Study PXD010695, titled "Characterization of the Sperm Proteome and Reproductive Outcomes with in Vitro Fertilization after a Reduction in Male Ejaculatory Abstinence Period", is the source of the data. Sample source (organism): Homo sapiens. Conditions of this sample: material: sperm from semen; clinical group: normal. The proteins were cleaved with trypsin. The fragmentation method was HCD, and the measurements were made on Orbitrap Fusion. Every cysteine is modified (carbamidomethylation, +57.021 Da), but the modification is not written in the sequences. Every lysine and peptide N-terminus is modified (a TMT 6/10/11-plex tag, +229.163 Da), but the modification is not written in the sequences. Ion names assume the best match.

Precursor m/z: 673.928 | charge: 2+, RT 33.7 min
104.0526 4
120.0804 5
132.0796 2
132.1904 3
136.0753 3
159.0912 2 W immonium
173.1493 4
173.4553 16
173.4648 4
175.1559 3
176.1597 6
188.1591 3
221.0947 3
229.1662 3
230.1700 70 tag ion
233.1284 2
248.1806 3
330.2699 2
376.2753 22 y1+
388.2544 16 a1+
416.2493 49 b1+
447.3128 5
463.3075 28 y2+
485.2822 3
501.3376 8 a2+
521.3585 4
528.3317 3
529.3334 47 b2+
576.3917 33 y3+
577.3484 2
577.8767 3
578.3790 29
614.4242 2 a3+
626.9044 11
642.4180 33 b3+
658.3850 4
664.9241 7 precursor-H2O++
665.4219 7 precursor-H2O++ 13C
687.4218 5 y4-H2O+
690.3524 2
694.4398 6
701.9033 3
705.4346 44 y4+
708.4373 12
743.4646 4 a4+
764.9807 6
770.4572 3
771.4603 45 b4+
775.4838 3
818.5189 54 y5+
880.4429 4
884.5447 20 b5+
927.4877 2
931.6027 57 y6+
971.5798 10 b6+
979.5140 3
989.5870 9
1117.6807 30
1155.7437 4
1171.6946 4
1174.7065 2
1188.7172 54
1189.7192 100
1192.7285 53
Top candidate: WLLELSK
Confidence in the match: near certain, 99%
Calculated monoisotopic mass: 1345.8375 Da
Explained intensity: 57%
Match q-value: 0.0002
Organism: Homo sapiens
Neutral mass: 1345.841 Da